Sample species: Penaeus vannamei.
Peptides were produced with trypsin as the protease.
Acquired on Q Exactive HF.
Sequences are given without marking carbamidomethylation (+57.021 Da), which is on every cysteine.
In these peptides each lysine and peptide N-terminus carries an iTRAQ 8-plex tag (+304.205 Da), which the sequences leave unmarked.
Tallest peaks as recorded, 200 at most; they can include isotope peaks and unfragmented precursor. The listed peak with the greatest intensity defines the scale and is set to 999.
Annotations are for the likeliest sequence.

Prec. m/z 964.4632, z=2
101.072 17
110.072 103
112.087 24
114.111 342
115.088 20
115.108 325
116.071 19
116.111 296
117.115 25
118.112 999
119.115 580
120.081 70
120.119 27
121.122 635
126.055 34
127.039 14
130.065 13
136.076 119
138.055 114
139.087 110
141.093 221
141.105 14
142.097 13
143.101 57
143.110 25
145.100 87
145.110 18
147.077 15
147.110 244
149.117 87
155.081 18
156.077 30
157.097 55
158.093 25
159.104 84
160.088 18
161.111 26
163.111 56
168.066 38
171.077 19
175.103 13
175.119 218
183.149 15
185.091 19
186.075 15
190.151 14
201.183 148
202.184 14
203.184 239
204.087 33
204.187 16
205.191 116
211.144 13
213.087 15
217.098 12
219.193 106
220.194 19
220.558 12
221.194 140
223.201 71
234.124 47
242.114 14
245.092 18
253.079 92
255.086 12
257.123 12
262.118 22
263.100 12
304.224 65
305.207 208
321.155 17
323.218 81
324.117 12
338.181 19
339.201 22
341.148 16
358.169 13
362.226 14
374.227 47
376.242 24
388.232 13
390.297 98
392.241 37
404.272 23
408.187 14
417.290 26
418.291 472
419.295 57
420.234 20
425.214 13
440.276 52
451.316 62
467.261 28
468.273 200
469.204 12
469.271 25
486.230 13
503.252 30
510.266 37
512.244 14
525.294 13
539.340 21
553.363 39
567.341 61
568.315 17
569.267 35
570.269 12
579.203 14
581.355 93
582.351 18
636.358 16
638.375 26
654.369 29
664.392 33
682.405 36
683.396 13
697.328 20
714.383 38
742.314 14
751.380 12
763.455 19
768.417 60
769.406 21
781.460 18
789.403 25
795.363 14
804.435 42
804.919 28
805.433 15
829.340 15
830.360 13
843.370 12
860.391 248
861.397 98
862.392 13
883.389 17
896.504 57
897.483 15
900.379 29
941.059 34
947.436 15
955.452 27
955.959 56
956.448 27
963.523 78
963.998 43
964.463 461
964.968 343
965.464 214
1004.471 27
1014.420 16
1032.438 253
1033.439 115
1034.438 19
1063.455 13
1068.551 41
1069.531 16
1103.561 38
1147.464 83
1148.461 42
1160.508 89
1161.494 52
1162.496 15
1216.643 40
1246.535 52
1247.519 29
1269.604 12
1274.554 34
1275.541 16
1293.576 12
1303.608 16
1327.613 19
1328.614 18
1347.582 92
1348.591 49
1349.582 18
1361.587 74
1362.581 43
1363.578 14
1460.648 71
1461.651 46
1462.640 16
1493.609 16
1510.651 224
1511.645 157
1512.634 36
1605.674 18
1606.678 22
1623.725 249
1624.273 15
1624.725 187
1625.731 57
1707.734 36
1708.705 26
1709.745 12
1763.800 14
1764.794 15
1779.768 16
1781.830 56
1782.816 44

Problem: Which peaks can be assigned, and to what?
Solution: 118.11 reporter, 121.12 reporter, 119.12 reporter, 114.11 reporter, 115.11 reporter, 116.11 reporter, 1032.44 y9, 860.39 y7, 1510.65 y13, 175.12 y1, 1511.65 y13 isotope, 136.08 imm Y, 1033.44 y9 isotope, 861.40 y7 isotope, 581.36 b2, 1347.58 y12, 1147.46 y10, 896.50 b5, 955.96 p-NH3++, 1246.54 y11, 1348.59 y12 isotope, 1148.46 y10 isotope, 1068.55 b7, 553.36 a2, 682.41 b3, 569.27 y5, 664.39 b3-H2O, 120.12 reporter, 158.09 y1-NH3, 117.12 reporter, 112.09 imm R-NH3, 697.33 y6, 338.18 y2, 1034.44 y9 2nd isotope, 101.07 imm Q, 321.16 y2-NH3, 1014.42 y9-H2O, 1493.61 y13-NH3, 408.19 y3-NH3, 512.24 y4, 425.21 y3, 843.37 y7-NH3, 570.27 y5 isotope

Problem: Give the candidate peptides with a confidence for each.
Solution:
1. IYTVDGDYQGSSYR	firm

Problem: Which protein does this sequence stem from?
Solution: Sphingomyelin phosphodiesterase (C7M84_008784, A0A3R7PP68), residues 344 to 357.

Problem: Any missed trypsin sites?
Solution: None.

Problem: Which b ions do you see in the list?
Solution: b2, b3, b5 and b7.